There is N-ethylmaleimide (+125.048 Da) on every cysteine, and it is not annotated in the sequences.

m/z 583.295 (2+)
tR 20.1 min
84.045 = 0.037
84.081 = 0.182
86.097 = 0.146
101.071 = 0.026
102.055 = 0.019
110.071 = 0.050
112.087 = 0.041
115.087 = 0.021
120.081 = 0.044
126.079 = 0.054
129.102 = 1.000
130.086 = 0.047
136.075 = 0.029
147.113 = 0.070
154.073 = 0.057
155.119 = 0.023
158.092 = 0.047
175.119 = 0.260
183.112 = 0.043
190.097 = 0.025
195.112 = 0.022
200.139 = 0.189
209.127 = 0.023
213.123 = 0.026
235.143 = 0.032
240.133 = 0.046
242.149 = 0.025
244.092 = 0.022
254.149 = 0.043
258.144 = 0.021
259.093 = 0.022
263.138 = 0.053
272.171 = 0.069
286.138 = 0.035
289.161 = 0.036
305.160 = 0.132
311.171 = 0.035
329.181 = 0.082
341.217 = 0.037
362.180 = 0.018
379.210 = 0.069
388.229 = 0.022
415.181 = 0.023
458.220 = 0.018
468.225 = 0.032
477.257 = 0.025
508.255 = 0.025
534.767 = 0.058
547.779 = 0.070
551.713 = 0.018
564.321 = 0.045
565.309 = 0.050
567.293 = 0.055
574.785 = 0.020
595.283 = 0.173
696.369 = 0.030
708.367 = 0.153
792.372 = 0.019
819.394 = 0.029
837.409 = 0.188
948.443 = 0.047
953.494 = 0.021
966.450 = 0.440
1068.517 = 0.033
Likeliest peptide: AKEELSEGFR
Est. probability: 0.99
Could also be: none close
Calculated monoisotopic mass: 1164.5775 Da
Explained intensity: 54%
Backbone bonds with an ion: 8 of 9
From protein: Trimeric intracellular cation channel type A (Tmem38a, A6ZIQ8)
Protein positions: 280-289
Residues the ladder does not order: G8-F9
Matched peaks: y1+ at 175.12, y3+ at 379.21, y4+ at 508.26, y5+ at 595.28, y6+ at 708.37, y7+ at 837.41, y8+ at 966.45, y9++ at 547.78, b2+ at 200.14, b3+ at 329.18, b4+ at 458.22, y1-NH3+ at 158.09, y2-NH3+ at 305.16, y3-NH3+ at 362.18, y7-H2O+ at 819.39, y8-H2O+ at 948.44, b2-NH3+ at 183.11, b3-H2O+ at 311.17, p-NH3++ at 574.79, int KE-H2O at 240.13, int KE at 258.14, int EE at 259.09, immonium E-H2O at 84.05, immonium K-NH3 at 84.08, immonium L/I at 86.10, immonium E at 102.06, immonium R-NH3 at 112.09, immonium F at 120.08

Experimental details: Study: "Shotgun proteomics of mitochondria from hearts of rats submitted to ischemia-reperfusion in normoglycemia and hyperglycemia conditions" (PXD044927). The sample comes from Rattus norvegicus. Sample conditions: material: cardiac mitochondria; treatment: ex vivo ischemia-reperfusion; medium: hyperglycemic Krebs-Henseleit buffer. enzyme=trypsin. Which instrument? Q Exactive HF.